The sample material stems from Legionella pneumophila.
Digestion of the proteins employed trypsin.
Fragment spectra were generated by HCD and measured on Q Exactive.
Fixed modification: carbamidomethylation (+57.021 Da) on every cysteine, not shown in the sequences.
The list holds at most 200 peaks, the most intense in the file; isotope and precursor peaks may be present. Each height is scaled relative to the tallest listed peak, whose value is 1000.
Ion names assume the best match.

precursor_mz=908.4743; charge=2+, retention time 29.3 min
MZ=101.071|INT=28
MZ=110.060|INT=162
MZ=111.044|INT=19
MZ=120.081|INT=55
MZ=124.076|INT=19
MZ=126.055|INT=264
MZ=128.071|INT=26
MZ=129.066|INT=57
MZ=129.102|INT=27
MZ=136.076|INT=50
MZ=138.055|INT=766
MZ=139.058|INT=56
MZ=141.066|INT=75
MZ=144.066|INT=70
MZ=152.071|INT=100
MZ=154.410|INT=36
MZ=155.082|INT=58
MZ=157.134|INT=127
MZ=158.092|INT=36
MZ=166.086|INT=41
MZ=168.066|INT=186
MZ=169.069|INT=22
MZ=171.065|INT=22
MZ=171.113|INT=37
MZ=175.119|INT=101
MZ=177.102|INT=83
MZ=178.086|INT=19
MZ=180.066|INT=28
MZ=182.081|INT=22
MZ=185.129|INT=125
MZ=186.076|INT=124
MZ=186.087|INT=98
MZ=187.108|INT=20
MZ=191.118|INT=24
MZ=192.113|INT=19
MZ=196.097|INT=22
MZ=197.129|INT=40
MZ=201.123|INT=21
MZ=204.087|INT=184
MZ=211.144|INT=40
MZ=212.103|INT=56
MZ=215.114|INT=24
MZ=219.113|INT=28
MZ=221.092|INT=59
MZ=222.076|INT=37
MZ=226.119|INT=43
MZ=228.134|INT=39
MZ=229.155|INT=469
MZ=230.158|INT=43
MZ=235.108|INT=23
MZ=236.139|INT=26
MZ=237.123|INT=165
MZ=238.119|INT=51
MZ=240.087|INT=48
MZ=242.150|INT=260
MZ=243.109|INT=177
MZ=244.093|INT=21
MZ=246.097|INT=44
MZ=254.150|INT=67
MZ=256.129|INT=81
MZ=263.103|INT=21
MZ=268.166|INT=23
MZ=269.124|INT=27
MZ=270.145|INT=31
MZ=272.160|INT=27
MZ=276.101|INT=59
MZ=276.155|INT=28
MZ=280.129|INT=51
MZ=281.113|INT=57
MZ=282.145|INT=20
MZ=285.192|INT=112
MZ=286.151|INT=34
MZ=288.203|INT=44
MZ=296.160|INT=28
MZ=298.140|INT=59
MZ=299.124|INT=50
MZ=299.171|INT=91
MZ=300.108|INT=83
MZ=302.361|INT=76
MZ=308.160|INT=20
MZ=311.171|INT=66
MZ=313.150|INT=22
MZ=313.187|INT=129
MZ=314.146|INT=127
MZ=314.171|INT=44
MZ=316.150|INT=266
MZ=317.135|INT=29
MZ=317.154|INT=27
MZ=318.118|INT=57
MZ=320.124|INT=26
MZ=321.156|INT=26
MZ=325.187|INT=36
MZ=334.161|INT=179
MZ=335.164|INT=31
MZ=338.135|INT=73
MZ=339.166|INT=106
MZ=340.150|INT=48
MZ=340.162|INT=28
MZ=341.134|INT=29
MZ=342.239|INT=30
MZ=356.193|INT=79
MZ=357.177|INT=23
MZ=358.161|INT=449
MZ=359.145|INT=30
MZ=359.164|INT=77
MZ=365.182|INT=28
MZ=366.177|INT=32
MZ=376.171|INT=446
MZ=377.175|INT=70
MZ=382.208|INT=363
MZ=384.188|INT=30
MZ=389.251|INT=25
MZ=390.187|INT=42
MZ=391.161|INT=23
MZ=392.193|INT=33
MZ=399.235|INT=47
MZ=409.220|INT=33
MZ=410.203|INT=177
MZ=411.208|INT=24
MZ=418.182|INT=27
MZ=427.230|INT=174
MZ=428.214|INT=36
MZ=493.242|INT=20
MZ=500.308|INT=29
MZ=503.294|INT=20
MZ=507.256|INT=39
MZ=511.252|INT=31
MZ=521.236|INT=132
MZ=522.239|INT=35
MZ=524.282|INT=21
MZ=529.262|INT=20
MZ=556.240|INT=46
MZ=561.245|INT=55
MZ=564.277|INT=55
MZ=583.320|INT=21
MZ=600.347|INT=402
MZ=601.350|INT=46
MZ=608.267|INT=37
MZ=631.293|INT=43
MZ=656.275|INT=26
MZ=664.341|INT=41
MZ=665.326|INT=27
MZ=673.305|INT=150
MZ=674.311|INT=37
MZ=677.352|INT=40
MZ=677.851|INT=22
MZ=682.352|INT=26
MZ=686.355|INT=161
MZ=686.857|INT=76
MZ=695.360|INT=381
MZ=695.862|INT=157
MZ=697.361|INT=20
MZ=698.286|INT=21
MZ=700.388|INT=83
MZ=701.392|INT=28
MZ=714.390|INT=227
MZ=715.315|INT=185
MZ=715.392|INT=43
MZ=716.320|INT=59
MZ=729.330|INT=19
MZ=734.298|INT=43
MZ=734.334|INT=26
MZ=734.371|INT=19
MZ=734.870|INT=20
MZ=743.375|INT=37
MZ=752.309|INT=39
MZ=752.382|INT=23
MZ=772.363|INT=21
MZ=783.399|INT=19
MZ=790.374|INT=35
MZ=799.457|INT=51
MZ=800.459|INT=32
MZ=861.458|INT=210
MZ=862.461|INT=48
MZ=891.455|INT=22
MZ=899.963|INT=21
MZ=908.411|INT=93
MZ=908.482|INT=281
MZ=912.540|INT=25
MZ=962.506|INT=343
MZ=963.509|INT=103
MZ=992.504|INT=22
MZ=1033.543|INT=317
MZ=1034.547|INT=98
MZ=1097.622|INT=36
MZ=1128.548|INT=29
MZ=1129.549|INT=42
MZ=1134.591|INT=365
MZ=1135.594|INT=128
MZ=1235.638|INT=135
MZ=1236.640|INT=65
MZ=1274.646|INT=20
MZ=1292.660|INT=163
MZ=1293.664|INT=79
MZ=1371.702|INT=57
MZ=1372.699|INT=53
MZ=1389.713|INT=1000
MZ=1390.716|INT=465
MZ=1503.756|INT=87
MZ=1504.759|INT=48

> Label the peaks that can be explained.
175.12 = y1 +R | 288.20 = y2 +L | 389.25 = y3 +T | 503.29 = y4 +N | 600.35 = y5 +P | 714.39 = y6 +N | 861.46 = y7 +F | 962.51 = y8 +T | 1033.54 = y9 +A | 1134.59 = y10 +T | 1235.64 = y11 +T | 1292.66 = y12 +G | 1389.71 = y13 +P | 695.36 = y13^2 | 1503.76 = y14 +N | 752.38 = y14^2 | 185.13 = b2 +AL | 242.15 = b3 +G | 313.19 = b4 +A | 427.23 = b5 +N | 524.28 = b6 +P | 682.35 = b8 +GT | 783.40 = b9 +T | 158.09 = y1-NH3 | 583.32 = y5-NH3 | 697.36 = y6-NH3 | 1274.65 = y12-H2O | 1371.70 = y13-H2O | 686.36 = y13-H2O^2 | 743.38 = y14-H2O^2 | 409.22 = b5-H2O | 410.20 = b5-NH3 | 507.26 = b6-NH3 | 564.28 = b7-NH3 | 664.34 = b8-H2O | 665.33 = b8-NH3 | 157.13 = a2 | 285.19 = a4 | 399.24 = a5 | 899.96 = parent-NH3^2 | 238.12 = int. PGT-H2O | 243.11 = int. GAN | 256.13 = int. PGT | 269.12 = int. NPG | 313.15 = int. PNT | 340.16 = int. GANP | 356.19 = int. LGAN | 357.18 = int. PGTT | 428.21 = int. PGTTA | 529.26 = int. PGTTAT | 120.08 = imm F | 411.21 = b5-NH3 isotope | 601.35 = y5 isotope | 686.86 = y13-H2O^2 isotope | 695.86 = y13^2 isotope | 715.39 = y6 isotope | 862.46 = y7 isotope | 963.51 = y8 isotope | 1034.55 = y9 isotope | 1135.59 = y10 isotope | 1236.64 = y11 isotope | 1293.66 = y12 isotope | 1372.70 = y13-H2O isotope | 1390.72 = y13 isotope | 1504.76 = y14 isotope

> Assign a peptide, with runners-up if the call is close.
ALGANPGTTATFNPNTLR (0.99)

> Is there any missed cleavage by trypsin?
Count: 0.